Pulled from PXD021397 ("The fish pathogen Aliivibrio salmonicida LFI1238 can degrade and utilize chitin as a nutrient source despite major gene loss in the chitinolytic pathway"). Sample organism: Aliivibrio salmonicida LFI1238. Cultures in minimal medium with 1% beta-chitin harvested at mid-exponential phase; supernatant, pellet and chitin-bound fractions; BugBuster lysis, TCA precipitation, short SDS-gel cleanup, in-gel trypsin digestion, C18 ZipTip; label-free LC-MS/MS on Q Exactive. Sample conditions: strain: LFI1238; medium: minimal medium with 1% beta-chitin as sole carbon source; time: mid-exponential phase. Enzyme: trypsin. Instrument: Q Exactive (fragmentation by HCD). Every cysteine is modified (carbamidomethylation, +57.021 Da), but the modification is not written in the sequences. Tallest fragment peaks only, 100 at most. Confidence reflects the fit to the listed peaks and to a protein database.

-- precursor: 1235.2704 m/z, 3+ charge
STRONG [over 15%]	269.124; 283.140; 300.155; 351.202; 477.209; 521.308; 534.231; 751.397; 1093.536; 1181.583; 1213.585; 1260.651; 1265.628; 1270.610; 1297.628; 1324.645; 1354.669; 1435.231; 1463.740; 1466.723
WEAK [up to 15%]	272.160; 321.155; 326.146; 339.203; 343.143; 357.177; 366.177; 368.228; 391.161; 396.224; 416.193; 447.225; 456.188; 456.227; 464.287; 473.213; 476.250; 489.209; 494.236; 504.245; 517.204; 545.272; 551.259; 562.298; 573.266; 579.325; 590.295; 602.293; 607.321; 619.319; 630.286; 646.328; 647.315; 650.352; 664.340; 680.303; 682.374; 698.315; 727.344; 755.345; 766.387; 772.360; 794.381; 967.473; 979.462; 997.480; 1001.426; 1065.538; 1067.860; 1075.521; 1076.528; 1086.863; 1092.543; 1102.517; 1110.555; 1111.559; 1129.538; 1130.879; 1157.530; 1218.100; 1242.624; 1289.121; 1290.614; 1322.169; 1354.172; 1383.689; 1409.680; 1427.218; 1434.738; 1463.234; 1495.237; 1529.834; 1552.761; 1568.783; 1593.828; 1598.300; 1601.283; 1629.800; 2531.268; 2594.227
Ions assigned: 351.202 [y3] | 464.287 [y4] | 521.308 [y5] | 650.352 [y6] | 751.397 [y7] | 967.473 [y9] | 1324.645 [y12] | 1593.828 [y14] | 1213.585 [y21^2+] | 2594.227 [y23] | 1297.628 [y23^2+] | 1354.172 [y24^2+] | 1466.723 [y26^2+] | 1495.237 [y27^2+] | 300.155 [b3] | 447.225 [b4] | 504.245 [b5] | 772.360 [b8] | 997.480 [b10] | 1110.555 [b11] | 1260.651 [y12-64] | 1529.834 [y14-64] | 1265.628 [y23-64^2+] | 1289.121 [y23-17^2+] | 1322.169 [y24-64^2+] | 1409.680 [y25-17^2+] | 1463.234 [y27-64^2+] | 698.315 [b7-17] | 979.462 [b10-18] | 1092.543 [b11-18] | 1093.536 [b11-17] | 1181.583 [b22-18^2+] | 272.160 [a3] | 476.250 [a5] | 269.124 [internal GPN] | 283.140 [internal GPQ] | 326.146 [internal GPNG] | 339.203 [internal PQL] | 343.143 [internal PNM] | 366.177 [internal PNGP] | 396.224 [internal GPQL] | 416.193 [internal FGPN] | 456.227 [internal PNML] | 494.236 [internal PNGPQ] | 607.321 [internal PNGPQL] | 1111.559 [b11 iso1] | 1354.669 [y24^2+ iso1] | 1463.740 [y27-64^2+ iso1]
Sequence: GELFGPNGPQLPAPNMLMMDRIPLM[Oxidation]SETEGLFGK [0.90]
Calculated monoisotopic mass: 3702.7918 Da
Precursor error: -0.7 ppm
Intensity explained: 63%
Bonds covered: 16 of 33
Protein: 3-hydroxydecanoyl-[acyl-carrier-protein] dehydratase (fabA, B6ELS3)
Protein positions: 19-52
Organism: Aliivibrio salmonicida
Neutral mass: 3702.789 Da
Residues the ladder does not order: G1-L3, P6-N7, P9-Q10, P12-A13, P14-D20, R21-I22, P23-M25, S26-E27, F32-K34